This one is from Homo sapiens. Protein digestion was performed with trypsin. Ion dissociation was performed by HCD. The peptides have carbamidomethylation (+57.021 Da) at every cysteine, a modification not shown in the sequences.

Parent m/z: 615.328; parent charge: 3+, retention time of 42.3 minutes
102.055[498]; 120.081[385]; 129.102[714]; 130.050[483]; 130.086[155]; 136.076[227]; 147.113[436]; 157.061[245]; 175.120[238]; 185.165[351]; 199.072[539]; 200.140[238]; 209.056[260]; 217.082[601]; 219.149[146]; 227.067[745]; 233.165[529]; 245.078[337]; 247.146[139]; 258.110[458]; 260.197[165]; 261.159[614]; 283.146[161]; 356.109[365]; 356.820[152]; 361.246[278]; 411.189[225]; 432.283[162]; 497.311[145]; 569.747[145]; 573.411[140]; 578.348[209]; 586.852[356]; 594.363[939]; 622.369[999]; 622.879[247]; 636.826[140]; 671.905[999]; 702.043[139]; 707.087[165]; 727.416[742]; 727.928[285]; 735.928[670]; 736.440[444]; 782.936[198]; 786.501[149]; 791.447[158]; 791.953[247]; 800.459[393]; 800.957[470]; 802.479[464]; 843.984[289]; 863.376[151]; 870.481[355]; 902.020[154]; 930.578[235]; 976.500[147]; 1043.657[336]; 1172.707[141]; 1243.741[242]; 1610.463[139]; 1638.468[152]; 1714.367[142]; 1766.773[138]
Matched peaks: 147.113: y1; 260.197: y2; 361.246: y3; 432.283: y4; 802.479: y7; 930.578: y8; 1043.657: y9; 1172.707: y10; 586.852: y10++; 1243.741: y11; 622.369: y11++; 671.905: y12++; 735.928: y13++; 800.459: y14++; 843.984: y15++; 245.078: b2; 129.102: y1-H2O; 130.086: y1-NH3; 578.348: y10-NH3++; 727.416: y13-NH3++; 791.447: y14-H2O++; 791.953: y14-NH3++; 227.067: b2-H2O; 356.109: b3-H2O; 130.050: a1; 217.082: a2; 258.110: internal EQ; 102.055: E immonium; 800.957: y14++ isotope
Matches:
1. [Acetyl]-DSEQVAELKQELATLK - 0.99
Taxon: Homo sapiens; Precursor neutral mass: 1842.962 Da; Order taken from the database: Q10-L12